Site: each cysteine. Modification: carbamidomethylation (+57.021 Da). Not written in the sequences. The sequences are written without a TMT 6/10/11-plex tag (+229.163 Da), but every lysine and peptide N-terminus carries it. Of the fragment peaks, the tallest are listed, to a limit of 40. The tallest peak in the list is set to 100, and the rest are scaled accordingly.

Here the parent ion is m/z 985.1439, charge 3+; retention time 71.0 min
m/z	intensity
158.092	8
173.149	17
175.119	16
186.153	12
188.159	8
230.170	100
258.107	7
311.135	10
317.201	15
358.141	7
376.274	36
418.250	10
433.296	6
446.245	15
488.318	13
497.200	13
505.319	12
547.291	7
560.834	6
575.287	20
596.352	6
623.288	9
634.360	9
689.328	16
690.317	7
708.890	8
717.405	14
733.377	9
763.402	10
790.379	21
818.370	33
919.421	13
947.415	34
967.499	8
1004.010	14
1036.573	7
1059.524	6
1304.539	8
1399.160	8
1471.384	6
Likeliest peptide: SEENEEPMETDQNAKEEEK, 0.99
Elemental formula: C113[13C]12H200N27[15N]3O49S
Calculated monoisotopic mass: 2952.4115 Da
Mass error: -0.5 ppm
Precursor neutral mass: 2952.410 Da
Residues the ladder does not order: P7-E9, T10-D11, Q12-N13
Marked peaks:
  230.170 cleaved tag
  317.201 b(1)
  358.141 internal EPM
  376.274 y(1)
  418.250 a(2)
  446.245 b(2)
  505.319 y(2)
  547.291 a(3)
  560.834 y(5)++
  575.287 b(3)
  596.352 y(6)++
  634.360 y(3)
  689.328 b(4)
  708.890 y(8)-NH3++
  717.405 y(8)++
  763.402 y(4)
  790.379 a(5)
  818.370 b(5)
  919.421 a(6)
  947.415 b(6)
  1004.010 y(13)++
  1059.524 y(14)-H2O++
  1304.539 b(9)

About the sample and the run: Species: Homo sapiens. The peptides come from proteins digested with trypsin. What were the spectra measured on? Q Exactive.